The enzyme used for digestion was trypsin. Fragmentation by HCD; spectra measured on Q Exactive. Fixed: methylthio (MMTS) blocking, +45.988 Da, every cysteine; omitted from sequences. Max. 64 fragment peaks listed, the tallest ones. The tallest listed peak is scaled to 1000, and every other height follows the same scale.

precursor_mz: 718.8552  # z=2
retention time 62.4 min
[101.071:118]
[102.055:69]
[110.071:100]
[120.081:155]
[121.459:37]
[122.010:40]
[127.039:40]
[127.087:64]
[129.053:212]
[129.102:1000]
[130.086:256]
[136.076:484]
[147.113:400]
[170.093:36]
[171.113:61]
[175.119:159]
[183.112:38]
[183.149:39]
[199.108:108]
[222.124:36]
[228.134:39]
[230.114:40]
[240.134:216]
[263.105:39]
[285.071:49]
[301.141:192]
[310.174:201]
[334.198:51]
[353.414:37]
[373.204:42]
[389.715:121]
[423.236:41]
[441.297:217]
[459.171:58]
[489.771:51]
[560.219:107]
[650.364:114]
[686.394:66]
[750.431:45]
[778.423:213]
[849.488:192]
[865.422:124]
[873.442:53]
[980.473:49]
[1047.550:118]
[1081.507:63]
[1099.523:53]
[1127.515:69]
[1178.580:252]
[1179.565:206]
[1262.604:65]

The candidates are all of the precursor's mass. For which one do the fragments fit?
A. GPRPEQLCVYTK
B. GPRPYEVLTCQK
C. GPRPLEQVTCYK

C, which is GPRPLEQVTCYK. b and y ions that find a matching peak: 3 for A, 1 for B and 9 for C.

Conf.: 0.99
Fragment ions:
129.102: y1-H2O
136.076: immonium Y
147.113: y1
130.086: y1-NH3
778.423: b7
310.174: y2
389.715: b7++
101.071: immonium Q
650.364: b6
560.219: y4
1127.515: b10
102.055: immonium E
127.087: a2
459.171: y3
489.771: b9++